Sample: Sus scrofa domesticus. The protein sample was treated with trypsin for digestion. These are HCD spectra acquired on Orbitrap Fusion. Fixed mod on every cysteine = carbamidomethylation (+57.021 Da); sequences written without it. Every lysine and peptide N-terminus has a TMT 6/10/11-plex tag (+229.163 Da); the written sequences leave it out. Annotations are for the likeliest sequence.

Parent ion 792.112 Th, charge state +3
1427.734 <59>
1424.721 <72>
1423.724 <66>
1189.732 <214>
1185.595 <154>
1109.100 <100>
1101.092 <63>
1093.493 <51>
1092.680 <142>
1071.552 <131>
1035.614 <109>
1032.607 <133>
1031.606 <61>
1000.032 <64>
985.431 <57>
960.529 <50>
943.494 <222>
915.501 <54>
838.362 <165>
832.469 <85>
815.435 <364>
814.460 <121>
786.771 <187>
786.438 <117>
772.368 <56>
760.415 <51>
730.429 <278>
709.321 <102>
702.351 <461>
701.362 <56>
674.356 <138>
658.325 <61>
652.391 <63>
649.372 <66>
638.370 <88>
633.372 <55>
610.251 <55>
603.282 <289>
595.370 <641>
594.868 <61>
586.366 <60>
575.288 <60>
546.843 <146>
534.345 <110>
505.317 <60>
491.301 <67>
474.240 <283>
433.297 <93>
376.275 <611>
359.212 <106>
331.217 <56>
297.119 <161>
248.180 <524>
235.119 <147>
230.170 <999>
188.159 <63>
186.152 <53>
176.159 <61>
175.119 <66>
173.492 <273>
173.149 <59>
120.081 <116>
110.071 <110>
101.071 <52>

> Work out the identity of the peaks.
| m/z | ion |
|---|---|
| 230.170 | whole tag |
| 595.370 | y6^2 |
| 376.275 | y1 |
| 702.351 | b4 |
| 815.435 | b5 |
| 603.282 | b3 |
| 474.240 | b2 |
| 943.494 | b6 |
| 1189.732 | y6 |
| 786.771 | precursor-NH3^3 13C |
| 1185.595 | b8 |
| 546.843 | y5^2 |
| 1092.680 | y5 |
| 674.356 | a4 |
| 1071.552 | b7 |
| 814.460 | int PPKFD |
| 786.438 | precursor-NH3^3 |
| 120.081 | imm. F |
| 359.212 | b1 |
| 638.370 | y3 |
| 491.301 | y2 |
| 1000.032 | b13^2 |
| 652.391 | y7^2 |
| 586.366 | y6-H2O^2 |
| 575.288 | a3 |
| 331.217 | a1 |
| 915.501 | a6 |
| 101.071 | imm. Q |

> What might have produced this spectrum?
1. EDQ(+0.98)VLQQNPPKFDK (confidence 0.99)

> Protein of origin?
Myosin-7 (MYH7, P79293), residues 73 to 86 (other genes whose proteins hold it: 21).

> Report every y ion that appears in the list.
y1, y2, y3, y5, y6 and y7.

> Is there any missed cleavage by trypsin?
It contains 1, located after K11.

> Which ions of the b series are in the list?
b1, b2, b3, b4, b5, b6, b7, b8 and b13.